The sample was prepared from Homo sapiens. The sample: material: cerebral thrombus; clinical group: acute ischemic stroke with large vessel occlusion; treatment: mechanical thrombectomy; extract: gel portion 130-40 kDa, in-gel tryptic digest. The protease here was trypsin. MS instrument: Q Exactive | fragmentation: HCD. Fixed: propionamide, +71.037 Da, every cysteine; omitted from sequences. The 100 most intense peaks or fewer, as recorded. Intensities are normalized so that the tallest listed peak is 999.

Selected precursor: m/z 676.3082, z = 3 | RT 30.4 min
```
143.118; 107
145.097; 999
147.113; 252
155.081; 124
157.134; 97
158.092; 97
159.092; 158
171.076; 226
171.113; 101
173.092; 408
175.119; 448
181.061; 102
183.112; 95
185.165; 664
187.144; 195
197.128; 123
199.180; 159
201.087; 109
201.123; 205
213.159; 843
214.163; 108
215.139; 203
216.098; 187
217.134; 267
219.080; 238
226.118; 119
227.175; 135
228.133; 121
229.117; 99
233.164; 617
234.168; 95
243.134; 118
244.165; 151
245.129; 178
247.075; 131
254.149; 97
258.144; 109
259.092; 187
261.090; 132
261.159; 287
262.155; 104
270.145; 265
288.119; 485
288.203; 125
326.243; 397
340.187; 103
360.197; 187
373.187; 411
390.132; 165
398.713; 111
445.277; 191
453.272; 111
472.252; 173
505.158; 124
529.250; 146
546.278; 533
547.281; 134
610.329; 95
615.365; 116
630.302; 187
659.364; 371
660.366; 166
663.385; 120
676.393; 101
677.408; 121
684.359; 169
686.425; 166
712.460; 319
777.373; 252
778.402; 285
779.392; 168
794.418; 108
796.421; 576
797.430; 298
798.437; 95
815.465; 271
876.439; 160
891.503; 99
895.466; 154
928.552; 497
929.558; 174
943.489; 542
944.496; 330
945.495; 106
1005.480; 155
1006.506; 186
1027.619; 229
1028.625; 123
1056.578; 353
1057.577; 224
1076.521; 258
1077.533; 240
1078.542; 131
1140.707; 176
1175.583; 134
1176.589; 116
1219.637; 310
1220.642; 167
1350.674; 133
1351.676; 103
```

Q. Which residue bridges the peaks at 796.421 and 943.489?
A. The spacing of 147.068 matches phenylalanine (F), whose residue mass is 147.068.

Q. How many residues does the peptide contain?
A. Number of residues: 16.

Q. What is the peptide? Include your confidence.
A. TADMEEMYLFHIWGQR 99%

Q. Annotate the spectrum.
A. 145.097 a2, 155.081 b2-H2O, 158.092 y1-NH3, 159.092 W immonium, 173.092 b2, 175.119 y1, 288.119 b3, 360.197 y3, 390.132 internal MEE, 398.713 y6^2+, 472.252 y7^2+, 505.158 internal DMEE, 529.250 y4-NH3, 546.278 y4, 547.281 y4 M+1, 610.329 y9^2+, 659.364 y5, 660.366 y5 M+1, 779.392 y6-NH3, 796.421 y6, 797.430 y6 M+1, 798.437 y6 M+2, 943.489 y7, 944.496 y7 M+1, 945.495 y7 M+2, 1056.578 y8, 1057.577 y8 M+1, 1219.637 y9, 1220.642 y9 M+1, 1350.674 y10, 1351.676 y10 M+1
Probable co-eluting peptide: FLSQPFQVAEVFTGHMGK [z=3] - 147.113 y1, 261.159 b2, 630.302 y6, 777.373 y7, 876.439 y8, 1005.480 y9, 1076.521 y10, 1175.583 y11